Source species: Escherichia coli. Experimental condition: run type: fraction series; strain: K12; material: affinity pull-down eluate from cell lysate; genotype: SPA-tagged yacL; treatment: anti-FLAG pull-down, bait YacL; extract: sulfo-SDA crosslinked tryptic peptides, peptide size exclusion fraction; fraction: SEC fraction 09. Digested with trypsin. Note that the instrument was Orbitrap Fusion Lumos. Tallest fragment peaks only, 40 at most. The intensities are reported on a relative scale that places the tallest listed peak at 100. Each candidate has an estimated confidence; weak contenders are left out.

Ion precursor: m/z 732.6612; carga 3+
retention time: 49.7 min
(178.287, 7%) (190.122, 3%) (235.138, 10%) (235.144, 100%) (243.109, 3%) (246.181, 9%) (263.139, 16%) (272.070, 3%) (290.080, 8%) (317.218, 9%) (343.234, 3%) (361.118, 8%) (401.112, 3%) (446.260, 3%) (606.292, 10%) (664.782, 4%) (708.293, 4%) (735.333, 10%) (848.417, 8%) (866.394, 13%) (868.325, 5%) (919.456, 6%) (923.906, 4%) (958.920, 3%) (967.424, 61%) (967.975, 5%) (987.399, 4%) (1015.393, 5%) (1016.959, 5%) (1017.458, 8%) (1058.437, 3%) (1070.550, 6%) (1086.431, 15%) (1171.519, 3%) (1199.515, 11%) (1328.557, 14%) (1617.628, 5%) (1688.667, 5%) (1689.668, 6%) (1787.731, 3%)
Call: YVSDSFRDC(cam)FALEC(cam)EAVK
Match confidence: confident
Modified residues: carbamidomethylation on C9 and carbamidomethylation on C14 | Mass error: -2.1 ppm | Bonds covered: 11 of 17 | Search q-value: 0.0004 | Stretches of unproven order: S5-F10, V17-K18
Peak labels: y2 at 246.181; y3 at 317.218; y4 at 446.260; y5 at 606.292; y6 at 735.333; y7 at 848.417; y8 at 919.456; y14++ at 866.394; y15++ at 923.906; y16++ at 967.424; y17++ at 1016.959; b2 at 263.139; y16-NH3++ at 958.920; a2 at 235.144; internal-EC(cam)-H2O at 272.070; internal-EC(cam) at 290.080; internal-C(cam)EA at 361.118; y17++ M+1 at 1017.458